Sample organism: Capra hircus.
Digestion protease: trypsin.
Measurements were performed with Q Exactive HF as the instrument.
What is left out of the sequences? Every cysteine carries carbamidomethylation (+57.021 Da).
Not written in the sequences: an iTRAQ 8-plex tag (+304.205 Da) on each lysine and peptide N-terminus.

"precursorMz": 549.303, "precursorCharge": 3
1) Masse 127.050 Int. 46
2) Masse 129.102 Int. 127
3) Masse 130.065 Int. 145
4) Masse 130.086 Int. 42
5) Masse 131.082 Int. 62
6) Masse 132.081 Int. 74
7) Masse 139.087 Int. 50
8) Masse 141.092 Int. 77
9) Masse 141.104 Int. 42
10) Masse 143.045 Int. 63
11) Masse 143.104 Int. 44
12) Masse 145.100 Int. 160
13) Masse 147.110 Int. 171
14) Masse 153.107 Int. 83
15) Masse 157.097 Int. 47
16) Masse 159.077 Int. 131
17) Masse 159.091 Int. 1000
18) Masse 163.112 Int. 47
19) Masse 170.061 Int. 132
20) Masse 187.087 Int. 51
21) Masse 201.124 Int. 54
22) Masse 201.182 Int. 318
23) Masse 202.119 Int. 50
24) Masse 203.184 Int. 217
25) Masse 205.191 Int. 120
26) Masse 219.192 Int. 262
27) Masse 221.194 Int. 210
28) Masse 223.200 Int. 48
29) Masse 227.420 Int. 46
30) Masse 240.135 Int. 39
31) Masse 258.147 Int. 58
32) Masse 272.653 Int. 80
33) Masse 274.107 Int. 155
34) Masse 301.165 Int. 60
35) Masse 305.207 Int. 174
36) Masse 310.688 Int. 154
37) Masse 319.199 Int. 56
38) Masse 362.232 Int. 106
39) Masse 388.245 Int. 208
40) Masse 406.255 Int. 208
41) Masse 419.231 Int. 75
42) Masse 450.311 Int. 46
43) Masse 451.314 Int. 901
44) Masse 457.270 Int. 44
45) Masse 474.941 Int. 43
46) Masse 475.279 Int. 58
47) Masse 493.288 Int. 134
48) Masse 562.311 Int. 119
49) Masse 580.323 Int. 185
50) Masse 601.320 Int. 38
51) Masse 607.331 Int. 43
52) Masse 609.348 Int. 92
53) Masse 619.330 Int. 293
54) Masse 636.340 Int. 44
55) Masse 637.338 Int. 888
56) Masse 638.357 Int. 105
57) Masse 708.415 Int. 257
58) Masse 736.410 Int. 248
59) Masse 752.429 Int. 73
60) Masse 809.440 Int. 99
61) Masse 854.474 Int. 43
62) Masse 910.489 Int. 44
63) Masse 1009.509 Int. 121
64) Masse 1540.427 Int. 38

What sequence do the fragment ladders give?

The precursor ion (m/z 549.303, charge 3+) has a neutral mass of 1644.887 Da.

From a start of water plus a proton (19.018), the y ions read from the C-terminal end:
y1 451.314: +432.296 = K(+304.21)
y3 752.429: +301.115 = tentatively D + W, order unknown
y4 809.440: +57.011 = G
y5 910.489: +101.049 = T
Between the last y ion and the whole peptide (MH+): 735.41 = an unread stretch

b fragments, read from the N-terminus, starting with one proton (1.007):
b1 406.255: +405.248 = T with the terminal +304.21
b2 493.288: +87.033 = S
b3 580.323: +87.035 = S
b4 637.338: +57.015 = G
b5 736.410: +99.072 = V
b ion 1009.509: +273.099 = tentatively C(+57.02) + L/I, or S + W, order unknown
MH+ minus water minus the last b ion: 618.37 = tentatively K(+304.21) + W, order unknown

From b 1009.509, y 752.429 and the neutral mass: 115.04 = D
From b 1009.509, y 451.314 and the neutral mass: 186.08 = W

Matched to TSSGVTGDWK, 1644.893 Da calc.

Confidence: confident, 99%
Peak identities:
int. GV-CO	129.102
int. TG-CO	131.082
int. GV	157.097
int. TG	159.077
Imm-W	159.091
int. VT	201.124
y2-NH3 2+	310.688
y2 2+	319.199
b1	406.255
y1	451.314
b2-H2O	475.279
b2	493.288
b3-H2O	562.311
b3	580.323
a4	609.348
b4-H2O	619.330
b4	637.338
a5	708.415
b5	736.410
y3	752.429
y4	809.440
y5	910.489
b8	1009.509